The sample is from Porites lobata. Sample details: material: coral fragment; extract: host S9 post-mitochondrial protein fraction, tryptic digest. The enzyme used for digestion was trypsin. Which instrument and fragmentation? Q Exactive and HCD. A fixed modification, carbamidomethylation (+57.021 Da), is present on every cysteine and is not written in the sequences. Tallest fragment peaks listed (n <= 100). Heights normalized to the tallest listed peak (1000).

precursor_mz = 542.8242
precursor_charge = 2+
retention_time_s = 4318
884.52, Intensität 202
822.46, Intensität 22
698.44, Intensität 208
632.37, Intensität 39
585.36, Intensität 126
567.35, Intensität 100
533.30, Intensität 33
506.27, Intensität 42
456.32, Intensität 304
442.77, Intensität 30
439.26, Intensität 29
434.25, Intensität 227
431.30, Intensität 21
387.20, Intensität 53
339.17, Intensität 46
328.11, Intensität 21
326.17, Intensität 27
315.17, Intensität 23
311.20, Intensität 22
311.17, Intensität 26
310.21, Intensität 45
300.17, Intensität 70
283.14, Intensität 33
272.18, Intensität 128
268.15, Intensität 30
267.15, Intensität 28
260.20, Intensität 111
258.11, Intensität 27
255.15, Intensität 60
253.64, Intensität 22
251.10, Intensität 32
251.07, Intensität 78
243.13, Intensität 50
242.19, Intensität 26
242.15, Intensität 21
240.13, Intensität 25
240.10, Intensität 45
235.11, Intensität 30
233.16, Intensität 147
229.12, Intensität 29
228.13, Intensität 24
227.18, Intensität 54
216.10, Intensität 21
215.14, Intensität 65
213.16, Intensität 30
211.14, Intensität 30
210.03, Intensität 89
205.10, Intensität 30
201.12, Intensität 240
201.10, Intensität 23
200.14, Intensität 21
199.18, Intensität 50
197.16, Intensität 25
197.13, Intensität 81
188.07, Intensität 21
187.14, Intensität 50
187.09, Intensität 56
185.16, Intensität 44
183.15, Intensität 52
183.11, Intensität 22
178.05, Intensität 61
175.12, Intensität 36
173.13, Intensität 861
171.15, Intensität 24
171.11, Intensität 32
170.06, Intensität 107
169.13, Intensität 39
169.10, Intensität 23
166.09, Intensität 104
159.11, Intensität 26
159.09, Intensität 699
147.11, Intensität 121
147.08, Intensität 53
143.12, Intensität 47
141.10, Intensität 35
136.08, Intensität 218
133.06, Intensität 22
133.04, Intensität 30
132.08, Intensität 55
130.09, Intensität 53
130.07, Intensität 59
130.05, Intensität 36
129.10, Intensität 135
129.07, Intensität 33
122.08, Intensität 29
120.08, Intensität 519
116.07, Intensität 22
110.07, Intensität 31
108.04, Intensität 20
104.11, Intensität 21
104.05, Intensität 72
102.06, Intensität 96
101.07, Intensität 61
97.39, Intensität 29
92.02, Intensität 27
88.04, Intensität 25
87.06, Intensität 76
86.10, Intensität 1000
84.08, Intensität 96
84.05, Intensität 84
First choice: SLWLEPVLK
Assignment confidence: 0.99
PTMs: none
Chemical formula: C53H85N11O13
Theoretical neutral mass: 1083.6328 Da
Error: +0.9 ppm
Share of listed intensity explained: 61%
Bonds covered: 6 of 8
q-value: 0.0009
Species: Porites lobata
Residues whose order the peaks leave open: S1-L2, P6-V7
Identified fragments: {"86.10": "immonium L/I", "173.13": "a2", "159.09": "immonium W", "456.32": "y4", "201.12": "b2", "434.25": "y7-NH3(2+)", "698.44": "y6", "884.52": "y7", "129.10": "y1-H2O", "272.18": "internal LW-CO", "585.36": "y5", "147.11": "y1", "260.20": "y2", "567.35": "y5-H2O", "102.06": "immonium E", "84.08": "immonium K-NH3", "84.05": "immonium E-H2O", "197.13": "internal PV", "300.17": "internal LW", "215.14": "internal LE-CO", "130.09": "y1-NH3", "387.20": "b3", "243.13": "internal LE", "310.21": "internal PVL", "185.16": "internal VL-CO", "169.13": "internal PV-CO", "213.16": "internal VL", "442.77": "y7(2+)", "439.26": "internal LEPV", "326.17": "internal EPV", "242.19": "y2-H2O", "183.11": "b2-H2O"}